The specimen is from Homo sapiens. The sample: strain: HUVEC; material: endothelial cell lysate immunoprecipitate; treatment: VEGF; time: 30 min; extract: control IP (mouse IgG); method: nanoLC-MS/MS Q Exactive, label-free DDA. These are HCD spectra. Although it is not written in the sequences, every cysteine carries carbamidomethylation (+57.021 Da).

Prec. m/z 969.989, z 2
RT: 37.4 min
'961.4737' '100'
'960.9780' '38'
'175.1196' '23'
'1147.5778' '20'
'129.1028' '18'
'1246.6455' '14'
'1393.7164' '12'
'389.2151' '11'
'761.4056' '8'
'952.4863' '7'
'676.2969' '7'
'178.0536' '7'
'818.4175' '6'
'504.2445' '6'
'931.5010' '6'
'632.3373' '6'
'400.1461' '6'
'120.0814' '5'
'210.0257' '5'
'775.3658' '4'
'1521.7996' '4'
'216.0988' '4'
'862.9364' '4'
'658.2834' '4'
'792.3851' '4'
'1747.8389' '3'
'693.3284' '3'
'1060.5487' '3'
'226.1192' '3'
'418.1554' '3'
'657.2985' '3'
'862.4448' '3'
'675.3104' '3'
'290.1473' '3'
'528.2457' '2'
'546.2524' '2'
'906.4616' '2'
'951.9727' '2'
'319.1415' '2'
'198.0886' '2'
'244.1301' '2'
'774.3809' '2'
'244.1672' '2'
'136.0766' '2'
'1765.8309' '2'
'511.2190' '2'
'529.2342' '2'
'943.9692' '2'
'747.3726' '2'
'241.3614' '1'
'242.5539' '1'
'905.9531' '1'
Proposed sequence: QSSDKFVSELWKDVDR (99%)
Elemental formula: C85H131N23O29 | From protein: Myosin-9 (MYH9, P35579)
Ion assignments:
120.0814  F immonium
175.1196  y1
198.0886  b2-H2O
216.0988  b2
244.1301  DK internal
290.1473  y2
389.2151  y3
400.1461  b4-H2O
418.1554  b4
504.2445  y4
528.2457  b5-H2O
546.2524  b5
632.3373  y5
675.3104  b6-H2O
676.2969  b6-NH3
693.3284  b6
761.4056  y12²⁺
774.3809  b7-H2O
775.3658  b7-NH3
792.3851  b7
818.4175  y6
862.4448  y14²⁺
905.9531  y15²⁺
931.5010  y7
960.9780  p-H2O²⁺
961.4737  p-NH3²⁺
1060.5487  y8
1147.5778  y9
1246.6455  y10
1393.7164  y11
1521.7996  y12
1747.8389  b15-NH3